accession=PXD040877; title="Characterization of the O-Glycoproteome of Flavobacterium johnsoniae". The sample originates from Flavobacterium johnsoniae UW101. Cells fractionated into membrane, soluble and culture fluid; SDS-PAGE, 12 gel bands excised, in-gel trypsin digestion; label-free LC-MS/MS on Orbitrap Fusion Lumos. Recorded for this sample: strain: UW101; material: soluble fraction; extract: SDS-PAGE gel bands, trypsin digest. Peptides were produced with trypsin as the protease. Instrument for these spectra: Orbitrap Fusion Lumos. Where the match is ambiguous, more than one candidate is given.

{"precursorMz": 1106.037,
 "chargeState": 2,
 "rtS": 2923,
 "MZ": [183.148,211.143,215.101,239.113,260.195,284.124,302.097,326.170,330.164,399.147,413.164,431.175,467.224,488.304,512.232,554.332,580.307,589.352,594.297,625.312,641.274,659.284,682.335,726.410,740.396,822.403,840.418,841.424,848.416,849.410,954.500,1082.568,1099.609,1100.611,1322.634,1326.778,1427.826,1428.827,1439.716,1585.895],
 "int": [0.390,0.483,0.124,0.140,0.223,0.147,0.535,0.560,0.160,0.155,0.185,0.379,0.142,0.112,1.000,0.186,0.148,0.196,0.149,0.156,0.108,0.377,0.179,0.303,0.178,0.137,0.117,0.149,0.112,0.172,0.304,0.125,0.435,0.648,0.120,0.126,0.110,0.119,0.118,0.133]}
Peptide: (+26)-TSSELDLTQQQDVADFFLK, 85%
Cleavages seen: 9 of 18 | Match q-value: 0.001 | From protein: GDP-L-fucose synthase (fcl, A5FN44) | Residues: 36-54 | Measured neutral mass: 2210.059 Da
Explained peaks: 215.101 -> b(2) | 260.195 -> y(2) | 284.124 -> b(3)-H2O | 330.164 -> internal SEL | 413.164 -> b(4)-H2O | 431.175 -> b(4) | 554.332 -> y(4) | 641.274 -> b(6)-H2O | 659.284 -> b(6) | 740.396 -> y(6) | 954.500 -> y(8) | 1082.568 -> y(9) | 1439.716 -> y(12)